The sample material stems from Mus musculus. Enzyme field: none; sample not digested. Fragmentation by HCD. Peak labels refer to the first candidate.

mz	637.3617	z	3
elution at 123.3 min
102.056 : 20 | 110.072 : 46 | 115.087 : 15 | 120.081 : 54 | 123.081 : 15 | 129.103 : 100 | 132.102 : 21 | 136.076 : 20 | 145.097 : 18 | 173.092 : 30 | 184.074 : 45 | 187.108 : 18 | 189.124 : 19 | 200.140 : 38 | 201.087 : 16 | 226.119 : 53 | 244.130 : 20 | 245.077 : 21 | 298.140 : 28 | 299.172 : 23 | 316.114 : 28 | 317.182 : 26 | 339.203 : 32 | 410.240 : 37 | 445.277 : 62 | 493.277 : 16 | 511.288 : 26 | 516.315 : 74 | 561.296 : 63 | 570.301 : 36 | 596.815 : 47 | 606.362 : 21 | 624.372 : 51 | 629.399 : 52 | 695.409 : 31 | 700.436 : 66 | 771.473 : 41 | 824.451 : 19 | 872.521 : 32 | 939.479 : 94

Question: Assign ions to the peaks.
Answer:
132.102 → y1
189.124 → y2
317.182 → y3
445.277 → y4
516.315 → y5
629.399 → y6
700.436 → y7
771.473 → y8
872.521 → y9
226.119 → b2
339.203 → b3
410.240 → b4
511.288 → b5
624.372 → b6
695.409 → b7
824.451 → b8
939.479 → b9
299.172 → y3-H2O
493.277 → b5-H2O
606.362 → b6-H2O
145.097 → int AT-CO
173.092 → int AT
200.140 → int AK
201.087 → int AE
244.130 → int TAA
245.077 → int ED
316.114 → int AED
102.056 → imm E

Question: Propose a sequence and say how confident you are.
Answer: PQLATLAEDVTAALAKQGL, 0.99